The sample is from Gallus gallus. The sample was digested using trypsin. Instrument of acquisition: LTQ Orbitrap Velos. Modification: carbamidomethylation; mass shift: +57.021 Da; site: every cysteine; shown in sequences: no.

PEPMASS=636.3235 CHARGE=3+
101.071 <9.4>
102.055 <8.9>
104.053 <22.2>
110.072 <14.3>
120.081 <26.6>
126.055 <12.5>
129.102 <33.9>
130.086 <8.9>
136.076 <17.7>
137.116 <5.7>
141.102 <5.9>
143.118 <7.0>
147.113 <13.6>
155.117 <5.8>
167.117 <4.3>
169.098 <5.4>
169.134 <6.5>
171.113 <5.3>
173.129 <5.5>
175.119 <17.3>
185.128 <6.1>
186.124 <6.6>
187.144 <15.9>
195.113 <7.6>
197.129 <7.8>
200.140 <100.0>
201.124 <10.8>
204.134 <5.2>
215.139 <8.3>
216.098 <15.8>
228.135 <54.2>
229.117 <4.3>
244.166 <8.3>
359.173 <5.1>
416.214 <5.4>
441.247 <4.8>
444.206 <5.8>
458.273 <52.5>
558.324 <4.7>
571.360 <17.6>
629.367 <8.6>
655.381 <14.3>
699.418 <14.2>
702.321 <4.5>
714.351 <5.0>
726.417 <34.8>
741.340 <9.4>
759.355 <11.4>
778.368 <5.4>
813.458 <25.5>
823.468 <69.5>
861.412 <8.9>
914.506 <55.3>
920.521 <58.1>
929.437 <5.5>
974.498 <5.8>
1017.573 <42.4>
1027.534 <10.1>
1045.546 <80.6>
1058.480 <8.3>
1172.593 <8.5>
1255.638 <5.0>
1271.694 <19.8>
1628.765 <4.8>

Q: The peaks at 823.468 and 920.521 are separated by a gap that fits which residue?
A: Spacing 97.053 -> proline (P), residue mass 97.053.

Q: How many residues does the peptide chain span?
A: Length: 18 residues.

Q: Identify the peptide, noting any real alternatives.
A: TNLDESVMPPPPPQTGVK (firm)

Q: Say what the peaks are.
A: y(1) (147.113) | y(6) (629.367) | y(7) (726.417) | y(8) (823.468) | y(9) (920.521) | y(10) (1017.573) | b(2) (216.098) | b(4) (444.206) | b(7) (759.355) | y(1)-H2O (129.102) | y(1)-NH3 (130.086) | b(7)-H2O (741.340) | a(4) (416.214) | Imm-Q (101.071) | Imm-E (102.055) | Imm-M (104.053)

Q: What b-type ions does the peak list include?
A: b2, b4 and b7.